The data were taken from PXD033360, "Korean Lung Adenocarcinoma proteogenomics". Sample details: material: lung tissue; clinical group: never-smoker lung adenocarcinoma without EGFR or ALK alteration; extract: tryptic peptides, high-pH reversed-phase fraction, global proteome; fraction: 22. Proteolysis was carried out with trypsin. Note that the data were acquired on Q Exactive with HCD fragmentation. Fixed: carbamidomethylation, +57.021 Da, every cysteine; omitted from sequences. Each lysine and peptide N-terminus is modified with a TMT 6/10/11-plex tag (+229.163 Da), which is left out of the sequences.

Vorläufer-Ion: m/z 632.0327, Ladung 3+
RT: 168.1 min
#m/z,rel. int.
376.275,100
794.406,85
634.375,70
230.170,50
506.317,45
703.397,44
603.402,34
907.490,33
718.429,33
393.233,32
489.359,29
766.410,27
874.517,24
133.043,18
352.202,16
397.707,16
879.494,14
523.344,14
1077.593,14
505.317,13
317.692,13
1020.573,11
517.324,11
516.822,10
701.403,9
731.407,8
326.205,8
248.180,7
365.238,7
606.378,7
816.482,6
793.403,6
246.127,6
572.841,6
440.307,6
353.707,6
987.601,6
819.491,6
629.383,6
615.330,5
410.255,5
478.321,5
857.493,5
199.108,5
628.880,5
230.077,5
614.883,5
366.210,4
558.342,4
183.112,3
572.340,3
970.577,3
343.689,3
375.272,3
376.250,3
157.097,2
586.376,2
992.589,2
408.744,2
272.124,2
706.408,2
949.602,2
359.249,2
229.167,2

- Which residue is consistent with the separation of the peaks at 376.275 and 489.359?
  Difference 113.084, in line with leucine or isoleucine (L/I) (residue mass 113.084).

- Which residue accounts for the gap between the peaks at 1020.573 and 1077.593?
  Gap of 57.020 observed, consistent with residue mass 57.021 for glycine (G).

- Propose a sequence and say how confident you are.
  YLQCILGVDNIK
Reliability: 0.99
Next best: n/a

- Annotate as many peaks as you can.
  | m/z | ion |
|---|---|
| 376.275 | y1+ |
| 794.406 | b4+ |
| 634.375 | b3+ |
| 230.170 | whole tag |
| 506.317 | b2+ |
| 603.402 | y3+ |
| 907.490 | b5+ |
| 718.429 | y4+ |
| 393.233 | b1+ |
| 489.359 | y2+ |
| 766.410 | a4+ |
| 874.517 | y6+ |
| 133.043 | C(cam) immonium |
| 879.494 | a5+ |
| 1077.593 | b7+ |
| 1020.573 | b6+ |
| 701.403 | y4-NH3+ |
| 365.238 | a1+ |
| 606.378 | a3+ |
| 987.601 | y7+ |
| 478.321 | a2+ |
| 857.493 | y6-NH3+ |
| 230.077 | DN internal |
| 970.577 | y7-NH3+ |
| 157.097 | GV internal |
| 586.376 | y3-NH3+ |
| 272.124 | GVD internal |
| 359.249 | y1-NH3+ |

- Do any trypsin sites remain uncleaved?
  There are none.

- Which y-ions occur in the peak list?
  y1, y2, y3, y4, y6 and y7.

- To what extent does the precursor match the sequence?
  The m/z calculates to 632.0339, so the error is -1.9 ppm.

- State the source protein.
  Asparaginyl-tRNA synthetase (NARS2, Q96I59), residues 452 to 463.